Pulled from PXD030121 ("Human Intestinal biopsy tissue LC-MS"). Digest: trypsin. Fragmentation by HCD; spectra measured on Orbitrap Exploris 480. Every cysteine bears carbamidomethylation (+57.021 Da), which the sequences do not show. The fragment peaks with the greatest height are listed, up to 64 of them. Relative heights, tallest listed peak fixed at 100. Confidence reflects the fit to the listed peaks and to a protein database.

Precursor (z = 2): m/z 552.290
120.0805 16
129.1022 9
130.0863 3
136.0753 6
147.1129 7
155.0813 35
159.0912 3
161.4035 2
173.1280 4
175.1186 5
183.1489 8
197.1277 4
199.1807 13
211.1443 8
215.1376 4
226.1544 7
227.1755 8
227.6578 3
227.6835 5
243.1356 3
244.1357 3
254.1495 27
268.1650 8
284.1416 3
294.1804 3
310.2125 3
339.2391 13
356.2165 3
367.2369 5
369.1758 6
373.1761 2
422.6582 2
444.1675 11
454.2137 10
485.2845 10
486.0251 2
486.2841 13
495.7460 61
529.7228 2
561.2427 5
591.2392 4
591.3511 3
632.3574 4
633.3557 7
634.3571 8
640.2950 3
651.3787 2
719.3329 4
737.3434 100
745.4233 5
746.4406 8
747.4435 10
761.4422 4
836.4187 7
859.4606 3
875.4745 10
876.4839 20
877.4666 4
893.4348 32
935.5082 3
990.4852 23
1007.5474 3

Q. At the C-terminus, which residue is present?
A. Lysine, K.

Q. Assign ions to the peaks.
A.
- y1, 147.1129
- y2, 294.1804
- y3, 454.2137
- y4, 640.2950
- y5, 737.3434
- y5++, 369.1758
- y6, 836.4187
- y7, 893.4348
- y8, 990.4852
- y8++, 495.7460
- b2, 211.1443
- b3, 268.1650
- b4, 367.2369
- y1-H2O, 129.1022
- y1-NH3, 130.0863
- b6-H2O, 632.3574
- a2, 183.1489
- a4, 339.2391
- int PG, 155.0813
- int VP, 197.1277
- int PGV, 254.1495
- int PW, 284.1416
- int PWC, 444.1675
- int PWCF, 591.2392
- immonium F, 120.0805
- immonium W, 159.0912

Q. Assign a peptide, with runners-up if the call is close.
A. IPGVPWCFK (almost certain, 99%)